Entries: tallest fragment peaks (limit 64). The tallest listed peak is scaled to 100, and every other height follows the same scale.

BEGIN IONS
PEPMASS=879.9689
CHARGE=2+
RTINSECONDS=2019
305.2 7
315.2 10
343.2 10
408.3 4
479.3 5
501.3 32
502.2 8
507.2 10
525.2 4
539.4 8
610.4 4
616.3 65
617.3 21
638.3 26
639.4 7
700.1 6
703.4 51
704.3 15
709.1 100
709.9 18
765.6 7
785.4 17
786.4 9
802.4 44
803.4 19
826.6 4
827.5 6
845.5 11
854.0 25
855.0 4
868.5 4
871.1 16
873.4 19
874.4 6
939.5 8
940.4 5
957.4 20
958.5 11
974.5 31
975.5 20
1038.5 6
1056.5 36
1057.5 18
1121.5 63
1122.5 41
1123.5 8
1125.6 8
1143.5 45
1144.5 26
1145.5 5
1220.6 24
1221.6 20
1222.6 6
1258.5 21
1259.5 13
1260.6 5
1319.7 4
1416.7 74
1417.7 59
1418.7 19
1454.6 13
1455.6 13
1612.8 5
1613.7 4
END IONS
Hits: {"GGDIPVVFTAVSDPVSAK": "99%"}
Theoretical neutral mass: 1757.9200 Da | Error: +1.9 ppm | Explained intensity: 88% | Bonds covered: 13 of 17 | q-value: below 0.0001 | Observed mass: 1757.923 Da | Residues the ladder does not order: G1-D3, P14-V15, S16-A17
Peak identities: y3 = 305.2, y5 = 501.3, y6 = 616.3, y7 = 703.4, y8 = 802.4, y9 = 873.4, y10 = 974.5, y11 = 1121.5, y12 = 1220.6, y13 = 1319.7, y14 = 1416.7, y14++ = 709.1, y15++ = 765.6, b4 = 343.2, b6 = 539.4, b7 = 638.3, b8 = 785.4, b10 = 957.4, b11 = 1056.5, b12 = 1143.5, b13 = 1258.5, b15 = 1454.6, b17 = 1612.8, b9-H2O = 868.5, b10-H2O = 939.5, b11-H2O = 1038.5, b12-H2O = 1125.6, a4 = 315.2, a7 = 610.4, precursor-H2O++ = 871.1, y5 13C = 502.2, y6 13C = 617.3, b7 13C = 639.4, y7 13C = 704.3, b8 13C = 786.4, y8 13C = 803.4, y9 13C = 874.4, b10 13C = 958.5, y10 13C = 975.5, b11 13C = 1057.5, y11 13C = 1122.5, b12 13C = 1144.5, y12 13C = 1221.6, b13 13C = 1259.5, y14 13C = 1417.7, b15 13C = 1455.6, b17 13C = 1613.7

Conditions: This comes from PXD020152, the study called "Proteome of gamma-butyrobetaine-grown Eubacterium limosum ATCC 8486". Sample from Eubacterium limosum. Sample details: strain: ATCC 8486; genome: CP019962.1; material: cells; treatment: gamma-butyrobetaine as growth substrate; dose: 50 mM; medium: defined anaerobic low salt medium. For digestion, trypsin was used. Instrument of acquisition: Orbitrap Fusion. Fragments were measured at unit resolution, so match them within 0.5 m/z.